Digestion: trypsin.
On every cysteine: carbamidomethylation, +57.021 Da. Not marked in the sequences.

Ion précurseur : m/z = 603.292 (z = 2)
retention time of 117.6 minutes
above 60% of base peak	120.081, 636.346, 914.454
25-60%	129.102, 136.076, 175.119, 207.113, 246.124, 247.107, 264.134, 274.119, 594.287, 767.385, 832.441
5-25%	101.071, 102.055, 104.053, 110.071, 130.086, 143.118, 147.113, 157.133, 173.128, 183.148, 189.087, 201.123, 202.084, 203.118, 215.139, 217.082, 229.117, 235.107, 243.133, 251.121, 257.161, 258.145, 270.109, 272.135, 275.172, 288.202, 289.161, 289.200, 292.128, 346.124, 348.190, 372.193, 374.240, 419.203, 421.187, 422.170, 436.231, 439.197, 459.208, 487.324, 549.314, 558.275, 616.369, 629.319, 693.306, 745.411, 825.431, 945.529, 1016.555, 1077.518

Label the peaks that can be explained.
175.119 y1 +R | 289.161 y2 +N | 436.231 y3 +F | 549.314 y4 +I | 636.346 y5 +S | 767.385 y6 +M | 914.454 y7 +F | 1077.518 y8 +Y | 292.128 b2 +QY | 439.197 b3 +F | 272.135 y2-NH3 | 419.203 y3-NH3 | 274.119 b2-H2O | 421.187 b3-H2O | 422.170 b3-NH3 | 101.071 a1 | 264.134 a2 | 594.287 precursor-H2O++ | 173.128 internal SI-CO | 201.123 internal SI | 104.053 immonium M | 120.081 immonium F | 136.076 immonium Y

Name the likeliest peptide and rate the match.
QYFMSIFNR (0.99)
Likely interfering peptide: AYLESEVAISEELVQK, charge 3, m/z 603.32; its peaks: 147.113 y1 | 235.107 b2 | 275.172 y2 | 348.190 b3 | 374.240 y3 | 487.324 y4 | 616.369 y5 | 693.306 b6 | 745.411 y6 | 832.441 y7 | 945.529 y8 | 1016.555 y9